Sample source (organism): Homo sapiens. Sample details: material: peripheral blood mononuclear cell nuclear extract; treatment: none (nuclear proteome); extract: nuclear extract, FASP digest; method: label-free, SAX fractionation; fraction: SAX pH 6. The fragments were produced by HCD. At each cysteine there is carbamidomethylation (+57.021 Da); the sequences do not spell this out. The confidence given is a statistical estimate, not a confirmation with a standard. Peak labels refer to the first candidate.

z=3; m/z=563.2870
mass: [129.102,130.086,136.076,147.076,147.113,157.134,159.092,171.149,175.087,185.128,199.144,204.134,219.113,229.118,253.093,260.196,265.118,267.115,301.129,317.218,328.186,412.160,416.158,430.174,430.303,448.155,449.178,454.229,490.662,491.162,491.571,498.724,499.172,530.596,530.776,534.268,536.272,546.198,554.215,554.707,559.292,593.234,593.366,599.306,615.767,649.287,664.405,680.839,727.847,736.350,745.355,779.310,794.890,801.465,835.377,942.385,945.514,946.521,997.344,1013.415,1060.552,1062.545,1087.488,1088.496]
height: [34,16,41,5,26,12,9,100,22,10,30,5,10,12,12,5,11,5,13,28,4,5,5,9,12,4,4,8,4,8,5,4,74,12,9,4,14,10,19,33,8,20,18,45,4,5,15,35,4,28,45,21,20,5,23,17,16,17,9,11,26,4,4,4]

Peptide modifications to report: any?
Nope.

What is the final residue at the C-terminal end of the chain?
Lysine, written K.

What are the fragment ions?
- 129.102: y1-H2O
- 130.086: y1-NH3
- 136.076: immonium Y
- 147.113: y1
- 171.149: a2
- 199.144: b2
- 229.118: int. VE
- 253.093: int. HD
- 260.196: y2
- 301.129: int. YH
- 317.218: y3
- 328.186: b3
- 412.160: int. EYH-H2O
- 416.158: int. YHD
- 430.174: int. EYH
- 430.303: y4
- 454.229: y12+++
- 530.776: y10++
- 593.366: y5
- 599.306: y11++
- 664.405: y6
- 680.839: y12++
- 736.350: y13-H2O++
- 745.355: y13++
- 794.890: y14++
- 801.465: y7
- 945.514: y9
- 946.521: y9 iso1
- 1060.552: y10

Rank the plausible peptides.
VVEYHDGSHAYIGLK - 0.99